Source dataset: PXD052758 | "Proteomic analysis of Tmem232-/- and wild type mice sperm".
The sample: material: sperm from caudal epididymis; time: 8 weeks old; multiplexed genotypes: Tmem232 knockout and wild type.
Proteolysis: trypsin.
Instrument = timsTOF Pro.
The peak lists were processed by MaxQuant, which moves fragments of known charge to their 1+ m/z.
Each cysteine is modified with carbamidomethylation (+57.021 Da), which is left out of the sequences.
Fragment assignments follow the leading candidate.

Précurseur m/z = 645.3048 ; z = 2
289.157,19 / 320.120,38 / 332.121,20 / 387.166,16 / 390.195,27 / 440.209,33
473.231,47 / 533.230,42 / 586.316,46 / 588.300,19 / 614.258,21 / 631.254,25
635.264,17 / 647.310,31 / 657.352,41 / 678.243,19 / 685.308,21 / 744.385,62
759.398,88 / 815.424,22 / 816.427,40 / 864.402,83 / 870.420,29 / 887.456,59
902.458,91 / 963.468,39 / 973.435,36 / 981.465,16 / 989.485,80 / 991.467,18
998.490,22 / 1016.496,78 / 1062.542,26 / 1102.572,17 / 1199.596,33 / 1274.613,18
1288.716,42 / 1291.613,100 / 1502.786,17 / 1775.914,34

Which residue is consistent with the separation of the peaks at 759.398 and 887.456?
The gap is 128.058, which matches glutamine (Q), residue mass 128.059.

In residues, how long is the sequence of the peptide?
Its length is 10 residues.

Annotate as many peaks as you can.
533.230 → y4
759.398 → y6
887.456 → y7
998.490 → y8-18
1016.496 → y8

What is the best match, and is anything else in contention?
SWEQLLEDNR - 0.99

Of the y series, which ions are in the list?
y4, y6, y7 and y8.